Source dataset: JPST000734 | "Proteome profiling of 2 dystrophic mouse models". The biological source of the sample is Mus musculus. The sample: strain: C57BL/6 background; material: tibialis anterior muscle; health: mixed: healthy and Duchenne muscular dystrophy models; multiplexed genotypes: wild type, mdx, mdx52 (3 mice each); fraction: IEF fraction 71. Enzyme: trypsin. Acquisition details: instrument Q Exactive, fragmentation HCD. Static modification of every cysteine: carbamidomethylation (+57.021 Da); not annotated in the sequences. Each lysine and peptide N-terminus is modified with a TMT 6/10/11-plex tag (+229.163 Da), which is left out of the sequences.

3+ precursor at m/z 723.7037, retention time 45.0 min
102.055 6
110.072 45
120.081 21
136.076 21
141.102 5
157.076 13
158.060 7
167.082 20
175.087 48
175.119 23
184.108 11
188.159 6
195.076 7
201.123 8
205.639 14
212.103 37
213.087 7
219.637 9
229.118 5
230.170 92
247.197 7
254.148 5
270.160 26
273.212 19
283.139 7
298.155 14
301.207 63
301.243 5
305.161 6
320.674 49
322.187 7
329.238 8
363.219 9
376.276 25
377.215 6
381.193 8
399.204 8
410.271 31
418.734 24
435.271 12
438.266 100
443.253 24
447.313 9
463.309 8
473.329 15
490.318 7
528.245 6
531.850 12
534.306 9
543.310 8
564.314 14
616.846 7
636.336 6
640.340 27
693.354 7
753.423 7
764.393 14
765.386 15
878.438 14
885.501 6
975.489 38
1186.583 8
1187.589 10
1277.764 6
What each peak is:
y1	175.119
y2	322.187
y3	435.271
y4	564.314
y5	693.354
y6	764.393
y7	878.438
y8	975.489
y10	1186.583
y13^2+	765.386
b1	301.207
b2	438.266
b2^2+	219.637
b3	640.340
b3^2+	320.674
b4	753.423
b4^2+	377.215
y2-NH3	305.161
b5-H2O^2+	418.734
a1	273.212
a2	410.271
PN-CO internal	184.108
PN internal	212.103
PNA internal	283.139
imm. E	102.055
imm. H	110.072
imm. F	120.081
tag ion	230.170
y10 iso1	1187.589
Peptide call: AHW(+15.99)LTEPNPNAEELFR (90%)
Mods: oxidation on W3
Formula: C95[13C]4H146N25[15N]O29
Share of listed intensity explained: 64%
Bond coverage: 13 of 15
Species: Mus musculus
Precursor neutral mass: 2168.089 Da